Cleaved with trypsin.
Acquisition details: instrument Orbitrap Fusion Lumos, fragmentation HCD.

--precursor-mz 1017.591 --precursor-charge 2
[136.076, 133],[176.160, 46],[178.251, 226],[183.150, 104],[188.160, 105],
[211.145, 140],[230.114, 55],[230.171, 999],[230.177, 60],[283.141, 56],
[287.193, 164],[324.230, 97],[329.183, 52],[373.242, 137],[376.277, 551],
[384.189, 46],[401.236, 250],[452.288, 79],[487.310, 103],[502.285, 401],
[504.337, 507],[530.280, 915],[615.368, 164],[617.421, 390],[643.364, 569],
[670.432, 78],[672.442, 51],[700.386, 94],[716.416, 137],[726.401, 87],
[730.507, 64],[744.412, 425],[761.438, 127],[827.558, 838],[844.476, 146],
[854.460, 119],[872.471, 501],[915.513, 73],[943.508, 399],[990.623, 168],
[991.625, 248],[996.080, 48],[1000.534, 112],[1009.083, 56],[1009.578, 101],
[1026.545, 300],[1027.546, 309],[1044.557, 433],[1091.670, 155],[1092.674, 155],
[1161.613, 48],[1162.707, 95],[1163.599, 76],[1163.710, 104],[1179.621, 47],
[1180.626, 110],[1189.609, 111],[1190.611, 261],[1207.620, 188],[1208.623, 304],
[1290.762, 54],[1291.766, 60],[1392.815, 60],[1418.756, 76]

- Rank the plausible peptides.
  [TMT6plex]-GNELTQATYPLLQK[TMT6plex] - almost certain

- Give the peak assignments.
  376.277 is y1+; 504.337 is y2+; 617.421 is y3+; 730.507 is y4+; 827.558 is y5+; 990.623 is y6+; 1091.670 is y7+; 1162.707 is y8+; 1290.762 is y9+; 287.193 is b1+; 401.236 is b2+; 530.280 is b3+; 643.364 is b4+; 744.412 is b5+; 872.471 is b6+; 943.508 is b7+; 1044.557 is b8+; 1207.620 is b9+; 487.310 is y2-NH3+; 726.401 is b5-H2O+; 854.460 is b6-H2O+; 1026.545 is b8-H2O+; 1189.609 is b9-H2O+; 373.242 is a2+; 502.285 is a3+; 615.368 is a4+; 716.416 is a5+; 844.476 is a6+; 915.513 is a7+; 1179.621 is a9+; 1009.083 is precursor-NH3++; 183.150 is int PL-CO; 211.145 is int PL; 230.114 is int TQ; 324.230 is int PLL; 452.288 is int PLLQ; 136.076 is immonium Y; 230.171 is whole tag; 1009.578 is precursor-NH3++ isotope; 1027.546 is b8-H2O+ isotope; 1092.674 is y7+ isotope; 1163.710 is y8+ isotope; 1291.766 is y9+ isotope

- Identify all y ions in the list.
  y1, y2, y3, y4, y5, y6, y7, y8 and y9.

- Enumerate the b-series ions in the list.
  b1, b2, b3, b4, b5, b6, b7, b8 and b9.

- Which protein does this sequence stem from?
  Phosphate acyltransferase (plsX, B8FRS7), residues 185 to 198.